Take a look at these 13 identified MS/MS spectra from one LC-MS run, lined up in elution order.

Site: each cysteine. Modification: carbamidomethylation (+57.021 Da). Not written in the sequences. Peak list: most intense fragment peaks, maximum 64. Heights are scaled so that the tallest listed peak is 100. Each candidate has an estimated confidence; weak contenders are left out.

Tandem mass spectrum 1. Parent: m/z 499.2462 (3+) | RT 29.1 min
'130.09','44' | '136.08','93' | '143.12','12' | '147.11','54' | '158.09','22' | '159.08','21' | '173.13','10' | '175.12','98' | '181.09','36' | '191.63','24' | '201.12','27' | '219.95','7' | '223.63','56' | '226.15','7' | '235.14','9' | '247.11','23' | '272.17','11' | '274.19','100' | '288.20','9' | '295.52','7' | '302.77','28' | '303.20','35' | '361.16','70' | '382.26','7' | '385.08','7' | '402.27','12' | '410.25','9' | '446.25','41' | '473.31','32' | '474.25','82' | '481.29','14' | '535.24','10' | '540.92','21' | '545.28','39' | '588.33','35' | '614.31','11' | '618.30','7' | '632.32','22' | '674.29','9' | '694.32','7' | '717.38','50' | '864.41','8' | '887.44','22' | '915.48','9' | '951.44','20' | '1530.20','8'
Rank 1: RGM(+15.99)IASM(+15.99)EDAVGVK, 99%
Calculated mass: 1494.7170 Da
Observed mass: 1494.717 Da
Assigned peaks: y1-NH3 (130.09); y1 (147.11); internal AS (159.08); b3^2 (181.09); y3 (303.20); b3 (361.16); y4 (402.27); b4-CH4SO (410.25); a4 (446.25); y5 (473.31); b4 (474.25); b5-CH4SO (481.29); b5 (545.28); y6 (588.33); b6-H2O (614.31); b6 (632.32); y7 (717.38); y8 (864.41); y9-CH4SO (887.44); y9 (951.44)

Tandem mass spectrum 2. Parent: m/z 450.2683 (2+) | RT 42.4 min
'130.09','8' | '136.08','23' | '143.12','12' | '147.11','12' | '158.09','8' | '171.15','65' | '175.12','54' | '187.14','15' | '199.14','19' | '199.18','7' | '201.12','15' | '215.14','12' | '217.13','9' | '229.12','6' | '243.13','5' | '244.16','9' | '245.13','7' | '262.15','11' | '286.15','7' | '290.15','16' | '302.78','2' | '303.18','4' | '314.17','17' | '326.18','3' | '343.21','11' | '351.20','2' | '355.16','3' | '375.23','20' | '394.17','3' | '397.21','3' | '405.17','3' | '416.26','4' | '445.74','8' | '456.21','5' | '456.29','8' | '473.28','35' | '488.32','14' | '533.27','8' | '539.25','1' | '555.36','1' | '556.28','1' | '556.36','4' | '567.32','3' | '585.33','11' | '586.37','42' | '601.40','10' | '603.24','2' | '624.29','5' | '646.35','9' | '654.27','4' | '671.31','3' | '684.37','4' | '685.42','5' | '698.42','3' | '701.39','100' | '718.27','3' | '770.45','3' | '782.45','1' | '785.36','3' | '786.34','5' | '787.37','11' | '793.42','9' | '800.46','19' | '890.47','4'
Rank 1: VVDIGIQR, 99%
Calculated mass: 898.5236 Da
Observed mass: 898.522 Da
Assigned peaks: y1-NH3 (158.09); a2 (171.15); y1 (175.12); b2 (199.14); internal DI-CO (201.12); internal DI (229.12); y2-NH3 (286.15); y2 (303.18); b3 (314.17); y6^2 (351.20); y3 (416.26); y4 (473.28); y5 (586.37); y6-NH3 (684.37); y6 (701.39); y7-H2O (782.45); y7 (800.46)

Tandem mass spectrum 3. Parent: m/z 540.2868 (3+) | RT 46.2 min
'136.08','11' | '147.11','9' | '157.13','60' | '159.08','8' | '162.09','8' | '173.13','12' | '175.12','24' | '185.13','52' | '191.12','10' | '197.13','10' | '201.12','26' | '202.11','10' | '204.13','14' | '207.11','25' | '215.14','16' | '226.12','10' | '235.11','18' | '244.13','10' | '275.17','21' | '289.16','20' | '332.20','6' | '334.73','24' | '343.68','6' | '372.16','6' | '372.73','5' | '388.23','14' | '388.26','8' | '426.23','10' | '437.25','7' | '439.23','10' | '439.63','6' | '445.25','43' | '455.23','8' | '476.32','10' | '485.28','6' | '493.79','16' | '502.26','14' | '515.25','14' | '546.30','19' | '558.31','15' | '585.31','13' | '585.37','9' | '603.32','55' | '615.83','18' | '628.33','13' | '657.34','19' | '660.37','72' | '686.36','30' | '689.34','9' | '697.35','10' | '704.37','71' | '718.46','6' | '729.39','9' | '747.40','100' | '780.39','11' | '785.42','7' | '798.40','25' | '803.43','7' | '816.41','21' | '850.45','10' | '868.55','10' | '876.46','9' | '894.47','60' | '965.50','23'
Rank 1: DKGVDLSTVTGTGVGGR, 99%
Calculated mass: 1617.8322 Da
Observed mass: 1617.839 Da
Assigned peaks: y1 (175.12); b2-H2O (226.12); b2 (244.13); y3 (289.16); y8-H2O^2 (343.68); y4 (388.23); y5 (445.25); b5 (515.25); y6 (546.30); y7-H2O (585.31); y7 (603.32); b6 (628.33); y8-H2O (686.36); b7-H2O (697.35); y8 (704.37); y9-H2O (785.42); b8-H2O (798.40); y9 (803.43); b8 (816.41)

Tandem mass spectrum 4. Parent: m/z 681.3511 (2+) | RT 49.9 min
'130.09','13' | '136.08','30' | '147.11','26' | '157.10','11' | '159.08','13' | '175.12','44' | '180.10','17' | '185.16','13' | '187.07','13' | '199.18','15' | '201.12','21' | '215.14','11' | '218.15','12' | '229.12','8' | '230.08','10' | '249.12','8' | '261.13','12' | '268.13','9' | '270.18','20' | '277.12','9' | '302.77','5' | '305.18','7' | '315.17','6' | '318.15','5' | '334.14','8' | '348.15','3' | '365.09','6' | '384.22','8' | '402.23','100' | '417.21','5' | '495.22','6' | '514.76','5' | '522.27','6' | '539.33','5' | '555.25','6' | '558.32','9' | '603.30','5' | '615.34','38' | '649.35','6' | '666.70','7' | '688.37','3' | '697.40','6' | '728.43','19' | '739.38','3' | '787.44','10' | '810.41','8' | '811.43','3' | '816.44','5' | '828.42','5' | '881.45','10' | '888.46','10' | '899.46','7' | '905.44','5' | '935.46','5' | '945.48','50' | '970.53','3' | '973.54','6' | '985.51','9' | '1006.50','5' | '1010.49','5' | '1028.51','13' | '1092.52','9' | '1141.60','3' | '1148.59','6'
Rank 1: GVLM(+15.99)GCIGGVPSAK, 99%
Calculated mass: 1360.6843 Da
Observed mass: 1360.688 Da
Assigned peaks: y1-NH3 (130.09); y1 (147.11); b2 (157.10); internal SA (159.08); y2-NH3 (201.12); y2 (218.15); internal LM(+15.99) (261.13); b3 (270.18); y3 (305.18); internal LM(+15.99)G (318.15); internal M(+15.99)GC (365.09); y4-H2O (384.22); y4 (402.23); b4 (417.21); y6 (558.32); y12^2 (603.30); y7 (615.34); precursor-CH4SO^2 (649.35); y8 (728.43); y9 (888.46); y10 (945.48); y11-CH4SO (1028.51); y11 (1092.52); y12-CH4SO (1141.60)

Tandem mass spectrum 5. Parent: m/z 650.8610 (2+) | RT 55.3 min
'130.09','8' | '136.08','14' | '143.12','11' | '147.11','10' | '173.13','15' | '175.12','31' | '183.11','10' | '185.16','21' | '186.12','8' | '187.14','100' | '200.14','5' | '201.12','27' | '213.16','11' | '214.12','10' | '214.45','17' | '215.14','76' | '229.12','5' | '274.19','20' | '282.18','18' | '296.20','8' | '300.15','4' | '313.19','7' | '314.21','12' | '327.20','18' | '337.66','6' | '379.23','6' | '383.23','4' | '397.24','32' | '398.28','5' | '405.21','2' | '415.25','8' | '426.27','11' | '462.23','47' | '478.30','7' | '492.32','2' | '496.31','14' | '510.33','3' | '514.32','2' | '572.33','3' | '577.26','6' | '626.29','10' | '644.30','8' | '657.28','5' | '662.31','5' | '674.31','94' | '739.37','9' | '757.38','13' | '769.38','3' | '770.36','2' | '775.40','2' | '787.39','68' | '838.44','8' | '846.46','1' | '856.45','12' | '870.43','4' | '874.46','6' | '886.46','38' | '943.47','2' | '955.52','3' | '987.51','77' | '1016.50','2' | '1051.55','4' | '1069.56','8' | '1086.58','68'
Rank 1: TIVTVLPDTGER, 99%
Calculated mass: 1299.7034 Da
Observed mass: 1299.707 Da
Assigned peaks: internal VT-CO (173.13); y1 (175.12); internal VT-H2O (183.11); internal IV-CO (185.16); a2 (187.14); internal VT (201.12); internal IV (213.16); b2 (215.14); b3-H2O (296.20); b3 (314.21); y6^2 (337.66); b4-H2O (397.24); b4 (415.25); y4 (462.23); b5-H2O (496.31); b5 (514.32); y5 (577.26); y6-NH3 (657.28); y6 (674.31); y7-H2O (769.38); y7-NH3 (770.36); y7 (787.39); y8 (886.46); y9 (987.51); y10 (1086.58)

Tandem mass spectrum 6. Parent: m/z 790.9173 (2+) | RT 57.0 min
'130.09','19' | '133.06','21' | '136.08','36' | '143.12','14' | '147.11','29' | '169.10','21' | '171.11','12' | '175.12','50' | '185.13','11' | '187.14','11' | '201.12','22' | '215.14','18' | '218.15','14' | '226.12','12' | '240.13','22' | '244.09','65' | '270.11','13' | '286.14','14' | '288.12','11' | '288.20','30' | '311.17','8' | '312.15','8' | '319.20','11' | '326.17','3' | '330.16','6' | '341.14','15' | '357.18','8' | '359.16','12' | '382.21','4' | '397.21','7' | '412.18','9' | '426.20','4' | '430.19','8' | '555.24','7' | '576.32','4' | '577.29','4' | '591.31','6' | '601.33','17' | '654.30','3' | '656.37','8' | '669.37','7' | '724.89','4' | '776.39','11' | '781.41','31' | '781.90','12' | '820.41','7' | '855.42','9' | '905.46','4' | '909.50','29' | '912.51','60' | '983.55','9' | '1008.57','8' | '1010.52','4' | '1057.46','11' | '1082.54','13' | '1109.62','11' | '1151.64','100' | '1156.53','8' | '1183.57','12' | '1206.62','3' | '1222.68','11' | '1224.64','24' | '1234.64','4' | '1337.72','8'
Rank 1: DQIDTVKGYLETAK, 99%
Calculated mass: 1579.8094 Da
Observed mass: 1579.820 Da
Assigned peaks: y1-NH3 (130.09); imm Y (136.08); y1 (147.11); y2-NH3 (201.12); y2 (218.15); b2 (244.09); internal IDT-H2O (312.15); y3 (319.20); internal IDT (330.16); b3 (357.18); y7-H2O^2 (382.21); b5-H2O (555.24); b6-H2O (654.30); y12^2 (669.37); y13-NH3^2 (724.89); y7 (781.41); precursor-H2O^2 (781.90); y8 (909.50); y9 (1008.57); y10 (1109.62); y11 (1224.64); y12 (1337.72)

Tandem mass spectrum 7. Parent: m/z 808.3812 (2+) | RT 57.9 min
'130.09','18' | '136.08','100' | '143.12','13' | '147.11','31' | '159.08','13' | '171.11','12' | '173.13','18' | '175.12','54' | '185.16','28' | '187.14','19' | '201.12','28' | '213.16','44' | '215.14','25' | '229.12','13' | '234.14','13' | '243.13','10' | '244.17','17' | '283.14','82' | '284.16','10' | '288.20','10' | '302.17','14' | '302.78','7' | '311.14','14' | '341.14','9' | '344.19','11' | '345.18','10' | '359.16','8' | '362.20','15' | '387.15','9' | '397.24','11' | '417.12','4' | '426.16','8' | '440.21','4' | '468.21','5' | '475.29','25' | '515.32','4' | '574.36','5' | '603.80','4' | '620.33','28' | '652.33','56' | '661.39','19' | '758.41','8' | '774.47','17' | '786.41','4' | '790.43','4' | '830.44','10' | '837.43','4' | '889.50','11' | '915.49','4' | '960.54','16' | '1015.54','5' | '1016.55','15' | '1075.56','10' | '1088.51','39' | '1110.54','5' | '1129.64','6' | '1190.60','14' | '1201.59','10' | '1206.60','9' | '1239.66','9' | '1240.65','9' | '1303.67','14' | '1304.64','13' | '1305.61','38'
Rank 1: FYDDDADLSVIQSK, 99%
Calculated mass: 1614.7413 Da
Observed mass: 1614.748 Da
Assigned peaks: y1-NH3 (130.09); imm Y (136.08); y1 (147.11); internal LS-CO (173.13); internal VI-CO (185.16); internal LS (201.12); internal VI (213.16); internal DL (229.12); y2 (234.14); a2 (283.14); b2 (311.14); y3-H2O (344.19); y3-NH3 (345.18); y3 (362.20); internal DDDA (417.12); b3 (426.16); y4 (475.29); y5 (574.36); y6 (661.39); y7 (774.47); y8 (889.50); y9 (960.54); y10 (1075.56); y11 (1190.60); y12 (1305.61)

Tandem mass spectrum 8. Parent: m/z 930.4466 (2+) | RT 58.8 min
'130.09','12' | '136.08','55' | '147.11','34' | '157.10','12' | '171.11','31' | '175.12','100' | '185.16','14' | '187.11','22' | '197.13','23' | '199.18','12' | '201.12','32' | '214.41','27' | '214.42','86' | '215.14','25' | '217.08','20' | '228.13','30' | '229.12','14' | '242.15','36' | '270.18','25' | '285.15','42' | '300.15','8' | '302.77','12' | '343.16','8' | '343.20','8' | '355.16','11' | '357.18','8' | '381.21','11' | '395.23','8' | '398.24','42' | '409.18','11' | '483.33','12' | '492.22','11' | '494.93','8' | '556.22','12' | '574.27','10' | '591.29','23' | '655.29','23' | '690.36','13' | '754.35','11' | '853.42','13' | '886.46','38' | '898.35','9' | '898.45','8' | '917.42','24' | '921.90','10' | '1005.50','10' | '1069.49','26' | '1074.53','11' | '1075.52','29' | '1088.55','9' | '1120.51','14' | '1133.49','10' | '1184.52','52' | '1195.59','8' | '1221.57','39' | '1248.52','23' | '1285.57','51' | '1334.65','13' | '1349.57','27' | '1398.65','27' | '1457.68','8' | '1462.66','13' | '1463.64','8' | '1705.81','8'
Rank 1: LGVQLTDSEYVVM(+15.99)SM(+15.99)R, 99%
Calculated mass: 1858.8805 Da
Observed mass: 1858.879 Da
Assigned peaks: imm Y (136.08); b2 (171.11); y1 (175.12); b3 (270.18); internal GVQ (285.15); internal QLT (343.20); b4-NH3 (381.21); b4 (398.24); y3 (409.18); y4-CH4SO (492.22); y4 (556.22); y5-CH4SO (591.29); y5 (655.29); y6-CH4SO (690.36); y6 (754.35); y7-CH4SO (853.42); y7 (917.42); y9-CH4SO (1069.49); y9 (1133.49); y10-CH4SO (1184.52); y10 (1248.52); y11-CH4SO (1285.57); y11 (1349.57); y12-CH4SO (1398.65); y12 (1462.66)

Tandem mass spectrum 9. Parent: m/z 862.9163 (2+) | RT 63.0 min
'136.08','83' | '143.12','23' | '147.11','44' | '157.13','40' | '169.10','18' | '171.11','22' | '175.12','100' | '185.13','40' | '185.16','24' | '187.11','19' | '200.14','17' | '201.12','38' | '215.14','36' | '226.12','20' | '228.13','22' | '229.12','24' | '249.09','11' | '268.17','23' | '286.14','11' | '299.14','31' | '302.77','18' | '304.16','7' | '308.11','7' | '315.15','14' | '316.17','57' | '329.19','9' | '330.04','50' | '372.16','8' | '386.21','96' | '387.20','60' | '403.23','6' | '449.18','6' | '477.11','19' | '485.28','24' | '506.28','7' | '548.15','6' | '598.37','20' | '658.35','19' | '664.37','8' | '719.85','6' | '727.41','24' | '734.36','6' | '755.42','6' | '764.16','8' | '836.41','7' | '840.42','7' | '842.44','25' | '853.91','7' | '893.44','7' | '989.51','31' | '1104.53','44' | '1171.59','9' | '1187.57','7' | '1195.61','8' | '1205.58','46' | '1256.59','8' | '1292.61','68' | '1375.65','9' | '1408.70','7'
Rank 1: ALTM(+15.99)STDFDELVGPGR, 99%
Calculated mass: 1723.8087 Da
Observed mass: 1723.818 Da
Assigned peaks: a2 (157.13); y1 (175.12); b2 (185.13); internal LT (215.14); internal TM(+15.99) (249.09); b3-H2O (268.17); y3 (329.19); y4 (386.21); y5 (485.28); y6 (598.37); y7 (727.41); y8 (842.44); precursor-H2O^2 (853.91); y9 (989.51); y10 (1104.53); y11-H2O (1187.57); y11 (1205.58); y12 (1292.61); y13-CH4SO (1375.65)

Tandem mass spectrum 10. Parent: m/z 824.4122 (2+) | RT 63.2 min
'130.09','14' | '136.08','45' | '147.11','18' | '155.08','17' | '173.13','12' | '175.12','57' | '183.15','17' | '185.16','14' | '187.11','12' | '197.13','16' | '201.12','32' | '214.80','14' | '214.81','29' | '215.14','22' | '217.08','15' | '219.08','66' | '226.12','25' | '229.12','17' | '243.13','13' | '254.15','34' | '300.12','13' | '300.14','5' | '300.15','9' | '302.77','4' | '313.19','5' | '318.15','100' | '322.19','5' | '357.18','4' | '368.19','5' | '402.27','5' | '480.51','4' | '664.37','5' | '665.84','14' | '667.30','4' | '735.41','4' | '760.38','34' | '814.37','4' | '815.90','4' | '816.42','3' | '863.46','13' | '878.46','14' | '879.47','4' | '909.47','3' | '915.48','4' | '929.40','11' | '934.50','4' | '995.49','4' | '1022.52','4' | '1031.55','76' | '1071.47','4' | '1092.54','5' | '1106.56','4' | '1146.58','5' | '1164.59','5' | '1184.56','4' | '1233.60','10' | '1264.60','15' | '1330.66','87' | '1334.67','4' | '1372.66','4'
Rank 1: M(+15.99)AVPSDPAGAAFDAALK, 90%
Calculated mass: 1646.7974 Da
Observed mass: 1646.810 Da
Assigned peaks: y1-NH3 (130.09); y1 (147.11); b2-CH4SO (155.08); internal VP (197.13); b2 (219.08); internal PAG (226.12); b3-CH4SO (254.15); internal PSD (300.12); b3-H2O (300.14); b3 (318.15); internal PAGAA (368.19); y4 (402.27); y6 (664.37); y14^2 (665.84); y7 (735.41); y9 (863.46); y10 (934.50); y11 (1031.55); y12 (1146.58); y13 (1233.60); y14 (1330.66)

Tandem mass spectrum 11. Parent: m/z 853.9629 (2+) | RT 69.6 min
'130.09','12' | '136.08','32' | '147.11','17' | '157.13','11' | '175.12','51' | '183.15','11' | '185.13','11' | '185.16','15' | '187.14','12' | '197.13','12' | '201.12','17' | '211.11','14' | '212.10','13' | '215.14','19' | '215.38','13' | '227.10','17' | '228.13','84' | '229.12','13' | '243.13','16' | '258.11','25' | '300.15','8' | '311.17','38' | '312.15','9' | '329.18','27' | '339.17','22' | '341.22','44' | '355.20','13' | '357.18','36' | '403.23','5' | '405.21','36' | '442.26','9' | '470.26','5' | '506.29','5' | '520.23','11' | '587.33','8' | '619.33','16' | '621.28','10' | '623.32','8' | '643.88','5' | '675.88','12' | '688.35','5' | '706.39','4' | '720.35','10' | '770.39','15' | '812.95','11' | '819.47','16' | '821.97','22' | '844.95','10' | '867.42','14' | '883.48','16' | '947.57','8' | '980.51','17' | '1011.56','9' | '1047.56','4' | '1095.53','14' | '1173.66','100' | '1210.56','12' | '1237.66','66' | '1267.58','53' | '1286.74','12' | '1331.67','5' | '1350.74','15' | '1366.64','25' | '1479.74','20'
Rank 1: EAGVLPEKLFTSM(+15.99)LR, 99%
Calculated mass: 1705.9073 Da
Observed mass: 1705.911 Da
Assigned peaks: y1 (175.12); internal AGV (228.13); b3 (258.11); a4 (329.18); b4-H2O (339.17); internal AGVL (341.22); internal PEK (355.20); b4 (357.18); a5 (442.26); b5 (470.26); y8^2 (506.29); y10-CH4SO^2 (587.33); y10^2 (619.33); y5 (623.32); y11-CH4SO^2 (643.88); y11^2 (675.88); y6-CH4SO (706.39); y6 (770.39); y7-CH4SO (819.47); precursor-CH4SO^2 (821.97); precursor-H2O^2 (844.95); y7 (883.48); y8-CH4SO (947.57); y8 (1011.56); y10-CH4SO (1173.66); y10 (1237.66); y11-CH4SO (1286.74); y11 (1350.74)

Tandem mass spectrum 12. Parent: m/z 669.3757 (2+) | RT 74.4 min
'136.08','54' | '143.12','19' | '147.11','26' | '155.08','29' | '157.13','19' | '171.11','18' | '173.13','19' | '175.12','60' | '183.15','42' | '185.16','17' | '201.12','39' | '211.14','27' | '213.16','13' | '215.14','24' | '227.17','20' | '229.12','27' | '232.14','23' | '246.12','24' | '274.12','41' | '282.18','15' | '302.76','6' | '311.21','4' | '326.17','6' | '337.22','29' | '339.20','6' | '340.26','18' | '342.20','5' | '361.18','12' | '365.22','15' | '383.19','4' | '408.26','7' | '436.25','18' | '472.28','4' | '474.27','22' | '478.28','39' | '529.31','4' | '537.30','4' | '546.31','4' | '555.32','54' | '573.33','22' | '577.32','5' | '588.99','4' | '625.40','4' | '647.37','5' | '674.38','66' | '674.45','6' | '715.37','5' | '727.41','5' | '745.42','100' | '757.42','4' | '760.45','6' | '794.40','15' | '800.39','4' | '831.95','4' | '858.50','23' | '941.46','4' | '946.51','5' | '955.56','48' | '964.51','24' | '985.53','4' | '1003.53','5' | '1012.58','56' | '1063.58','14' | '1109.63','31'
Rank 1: IDPGPIATVLEGR, 99%
Calculated mass: 1336.7351 Da
Observed mass: 1336.737 Da
Assigned peaks: internal PG (155.08); y1 (175.12); internal PI-CO (183.15); internal VL-CO (185.16); a2 (201.12); internal PI (211.14); internal VL (213.16); b2 (229.12); y2 (232.14); internal PIA (282.18); b3 (326.17); internal GPIA (339.20); internal VLE (342.20); y3 (361.18); internal PGPI (365.22); b4 (383.19); internal PGPIA (436.25); y4 (474.27); y9^2 (478.28); internal PGPIAT (537.30); y11-H2O^2 (546.31); y11^2 (555.32); y5 (573.33); y6 (674.38); y7-H2O (727.41); y7 (745.42); y8 (858.50); y9 (955.56); y10 (1012.58); y11 (1109.63)

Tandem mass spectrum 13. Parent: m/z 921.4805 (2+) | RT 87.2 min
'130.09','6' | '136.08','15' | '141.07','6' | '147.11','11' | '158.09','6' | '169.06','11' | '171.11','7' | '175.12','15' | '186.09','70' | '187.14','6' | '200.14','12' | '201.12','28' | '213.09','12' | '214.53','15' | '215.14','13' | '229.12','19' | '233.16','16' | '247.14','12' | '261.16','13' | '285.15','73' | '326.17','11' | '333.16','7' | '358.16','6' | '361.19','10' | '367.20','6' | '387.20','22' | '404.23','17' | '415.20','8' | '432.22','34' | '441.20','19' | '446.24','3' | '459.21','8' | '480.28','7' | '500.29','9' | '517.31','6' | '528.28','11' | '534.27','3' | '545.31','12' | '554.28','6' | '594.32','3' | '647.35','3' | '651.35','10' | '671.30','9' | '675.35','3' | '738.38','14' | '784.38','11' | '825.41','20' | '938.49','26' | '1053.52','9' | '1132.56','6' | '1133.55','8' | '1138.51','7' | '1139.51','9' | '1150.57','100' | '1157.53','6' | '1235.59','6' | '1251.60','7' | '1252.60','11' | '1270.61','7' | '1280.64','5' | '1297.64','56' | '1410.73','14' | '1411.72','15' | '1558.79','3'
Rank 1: ANVFIFPDLSSGNIGYK, 99%
Calculated mass: 1840.9359 Da
Observed mass: 1840.946 Da
Assigned peaks: y1-NH3 (130.09); imm Y (136.08); y1 (147.11); a2 (158.09); b2-NH3 (169.06); internal IG (171.11); b2 (186.09); internal LS (201.12); internal PD (213.09); internal DL (229.12); internal FI-CO (233.16); internal VF (247.14); internal FI (261.16); b3 (285.15); internal PDL (326.17); internal NVF (361.19); y3 (367.20); a4 (404.23); b4-NH3 (415.20); b4 (432.22); y4 (480.28); a5 (517.31); b5-NH3 (528.28); b5 (545.31); y5 (594.32); y6 (651.35); b6-NH3 (675.35); y7 (738.38); y8 (825.41); y9 (938.49); y10 (1053.52); y11-H2O (1132.56); y11-NH3 (1133.55); y11 (1150.57); y12 (1297.64); y13 (1410.73); y13 13C (1411.72)

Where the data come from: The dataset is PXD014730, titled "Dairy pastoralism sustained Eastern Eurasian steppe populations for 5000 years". Sample details: organism: Homo sapiens (ancient); material: dental calculus; extract: demineralized, SP3 protein extraction. Proteins were proteolysed with trypsin. Run on Q Exactive.